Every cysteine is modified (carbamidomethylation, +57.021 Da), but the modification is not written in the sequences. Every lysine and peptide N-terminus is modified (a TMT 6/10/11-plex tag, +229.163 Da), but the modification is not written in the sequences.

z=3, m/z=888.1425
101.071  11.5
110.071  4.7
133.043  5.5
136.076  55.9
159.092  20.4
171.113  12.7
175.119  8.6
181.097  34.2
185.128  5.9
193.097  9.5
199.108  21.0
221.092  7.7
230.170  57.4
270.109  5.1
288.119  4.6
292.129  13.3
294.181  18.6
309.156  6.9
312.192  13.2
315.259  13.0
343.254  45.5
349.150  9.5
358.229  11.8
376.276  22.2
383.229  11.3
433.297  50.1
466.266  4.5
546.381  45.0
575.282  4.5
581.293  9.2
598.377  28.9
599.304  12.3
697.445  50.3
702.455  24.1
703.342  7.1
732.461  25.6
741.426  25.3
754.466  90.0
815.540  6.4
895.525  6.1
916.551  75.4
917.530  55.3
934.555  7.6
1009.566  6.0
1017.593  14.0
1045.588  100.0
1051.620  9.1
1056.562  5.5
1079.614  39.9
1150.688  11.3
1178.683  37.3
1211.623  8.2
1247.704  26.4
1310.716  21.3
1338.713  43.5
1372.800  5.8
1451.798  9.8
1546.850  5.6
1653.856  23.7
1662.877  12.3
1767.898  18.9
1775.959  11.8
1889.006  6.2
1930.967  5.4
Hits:
- KDVDYVCISDNYWLGK (confidence 0.99)
Modified residues: only the fixed ones
Error: -0.9 ppm
Source protein: Cytosolic non-specific dipeptidase (CNDP2, Q96KP4)
Position in protein: 186-201
Species: Homo sapiens
Neutral mass: 2661.406 Da
Order not shown by the fragments: K1-D2, V3-D4, S9-D10
Ion assignments:
101.071  11.5 ?
110.071  4.7 ?
133.043  5.5 immonium C(cam)
136.076  55.9 immonium Y
159.092  20.4 immonium W
171.113  12.7 ?
175.119  8.6 ?
181.097  34.2 ?
185.128  5.9 ?
193.097  9.5 ?
199.108  21.0 ?
221.092  7.7 ?
230.170  57.4 cleaved tag
270.109  5.1 ?
288.119  4.6 ?
292.129  13.3 ?
294.181  18.6 ?
309.156  6.9 ?
312.192  13.2 ?
315.259  13.0 ?
343.254  45.5 ?
349.150  9.5 ?
358.229  11.8 ?
376.276  22.2 y1
383.229  11.3 ?
433.297  50.1 y2
466.266  4.5 ?
546.381  45.0 y3
575.282  4.5 ?
581.293  9.2 ?
598.377  28.9 ?
599.304  12.3 ?
697.445  50.3 ?
702.455  24.1 b2
703.342  7.1 ?
732.461  25.6 y4
741.426  25.3 ?
754.466  90.0 ?
815.540  6.4 ?
895.525  6.1 y5
916.551  75.4 b4
917.530  55.3 ?
934.555  7.6 ?
1009.566  6.0 y6
1017.593  14.0 ?
1045.588  100.0 ?
1051.620  9.1 a5
1056.562  5.5 ?
1079.614  39.9 b5
1150.688  11.3 a6
1178.683  37.3 b6
1211.623  8.2 y8
1247.704  26.4 ?
1310.716  21.3 a7
1338.713  43.5 b7
1372.800  5.8 ?
1451.798  9.8 b8
1546.850  5.6 ?
1653.856  23.7 b10
1662.877  12.3 ?
1767.898  18.9 b11
1775.959  11.8 ?
1889.006  6.2 ?
1930.967  5.4 b12

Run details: The analysed material came from Homo sapiens. Recorded for this sample: material: esophageal biopsy; multiplexed: Barrett's esophagus, paired adjacent normal and non-Barrett's control biopsies. Protein cleavage by trypsin. Mass spectrometer used: Q Exactive HF-X. Peaks come from MaxQuant's processed lists, in which most multiply charged fragments are given as 1+.